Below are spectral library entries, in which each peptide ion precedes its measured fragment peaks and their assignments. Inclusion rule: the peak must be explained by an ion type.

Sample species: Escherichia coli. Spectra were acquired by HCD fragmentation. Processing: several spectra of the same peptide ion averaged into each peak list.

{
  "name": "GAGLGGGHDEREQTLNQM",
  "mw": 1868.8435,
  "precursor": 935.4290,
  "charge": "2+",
  "peak_list": [[796.873, 100, "b16++"], [926.916, 91, "precursor-NH3++"], [861.398, 87, "b17++ iso1"], [860.902, 73, "b17++"], [683.309, 61, "b14++"], [243.109, 48, "internal-NQ"], [1571.685, 46, "y14+"], [1478.694, 44, "b15+"], [739.852, 42, "b15++"], [1264.563, 40, "b13+"], [926.427, 37, "precursor-H2O++"], [852.388, 34, "b17-NH3++"], [260.106, 30, "y2-H2O+"], [186.087, 29, "b3+"], [1592.741, 29, "b16+"], [674.304, 29, "b14-H2O++"], [392.159, 28, "y3+"], [1148.534, 28, "y9+"], [722.317, 27, "b9+"], [788.359, 27, "b16-NH3++"], [1450.708, 27, "a15+"], [1263.562, 27, "y10+"], [278.116, 26, "y2+"], [1365.613, 24, "b14+"], [375.133, 23, "y3-NH3+"], [607.292, 22, "b8+"], [632.787, 22, "b13++"], [261.090, 20, "y2-NH3+"], [730.842, 20, "b15-H2O++"], [1514.657, 18, "y13+"], [787.867, 18, "b16-H2O++"], [1019.491, 18, "y8+"], [579.299, 17, "a8+"], [1400.618, 17, "y11+"], [1136.504, 16, "b12+"], [786.346, 15, "y14++"], [1457.632, 15, "y12+"], [851.894, 14, "b17-H2O++"], [1007.459, 13, "b11+"], [851.364, 12, "b10+"], [452.223, 12, "b7-H2O+"]]
}
Chance of being right: 0.99

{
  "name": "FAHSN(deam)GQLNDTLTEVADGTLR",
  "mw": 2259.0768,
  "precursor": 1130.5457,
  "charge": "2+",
  "peak_list": [[110.071, 100, "imm(H)"], [446.272, 97, "y4+"], [356.172, 60, "b3+"], [175.119, 29, "y1+"], [225.098, 25, "internal-HS"], [1175.627, 24, "y11+"], [1702.862, 20, "y16+"], [1404.697, 17, "y13+"], [443.204, 16, "b4+"], [961.497, 15, "y9+"], [338.161, 15, "b3-H2O+"], [1904.926, 15, "y18+"], [731.405, 14, "y7+"], [1021.496, 14, "y19++"], [120.081, 13, "imm(F)"], [1817.895, 13, "y17+"], [632.343, 13, "y6+"], [340.125, 12, "internal-HSN(deam)"], [1517.784, 12, "y14+"], [209.104, 12, "internal-AH"], [558.229, 11, "b5+"], [1290.656, 10, "y12+"], [743.312, 9, "b7+"], [1074.582, 9, "y10+"], [561.299, 8, "y5+"], [860.449, 8, "y8+"], [1012.490, 7, "y19-H2O++"], [197.104, 6, "internal-HS-CO"], [856.396, 5, "b8+"], [288.203, 5, "y2+"], [322.115, 5, "internal-HSN(deam)-H2O"], [1800.878, 5, "y17-NH3+"], [415.209, 5, "a4+"], [425.194, 4, "b4-H2O+"], [615.253, 4, "b6+"], [540.220, 4, "b5-H2O+"]]
}
Chance of being right: 0.99

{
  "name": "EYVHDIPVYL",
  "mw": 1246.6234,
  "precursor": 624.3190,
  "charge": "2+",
  "peak_list": [[757.351, 100, "b6+"], [295.165, 80, "y2+"], [953.473, 59, "b8+"], [644.268, 48, "b5+"], [739.341, 29, "b6-H2O+"], [626.257, 22, "b5-H2O+"], [729.357, 14, "a6+"], [854.405, 13, "b7+"], [197.129, 12, "internal-PV"], [427.705, 11, "b7++"], [169.134, 11, "internal-PV-CO"], [529.243, 10, "b4+"], [253.093, 10, "internal-HD"], [935.461, 10, "b8-H2O+"], [366.177, 9, "internal-HDI"], [925.479, 8, "a8+"], [1116.530, 7, "b9+"], [491.287, 6, "y4+"], [352.163, 6, "internal-VHD"], [360.192, 4, "internal-PVY"], [465.245, 4, "internal-VHDI"], [836.392, 4, "b7-H2O+"], [379.178, 4, "b6++"], [1088.543, 3, "a9+"], [511.230, 3, "b4-H2O+"], [501.249, 3, "a4+"], [201.124, 3, "internal-DI-CO"], [265.118, 3, "a2+"], [293.113, 2, "b2+"], [515.224, 1, "internal-YVHD"], [229.118, 1, "internal-DI"]]
}
Chance of being right: 0.99

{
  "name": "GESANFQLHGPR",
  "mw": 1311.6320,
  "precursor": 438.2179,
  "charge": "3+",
  "peak_list": [[110.072, 100, "imm(H)"], [175.119, 50, "y1+"], [159.076, 45, "a2+"], [120.081, 38, "imm(F)"], [102.055, 31, "imm(E)"], [256.092, 22, "b3-H2O+"], [187.071, 19, "b2+"], [101.071, 18, "imm(Q)"], [329.193, 18, "y3+"], [466.252, 15, "y4+"], [274.103, 13, "b3+"]]
}
Chance of being right: 0.99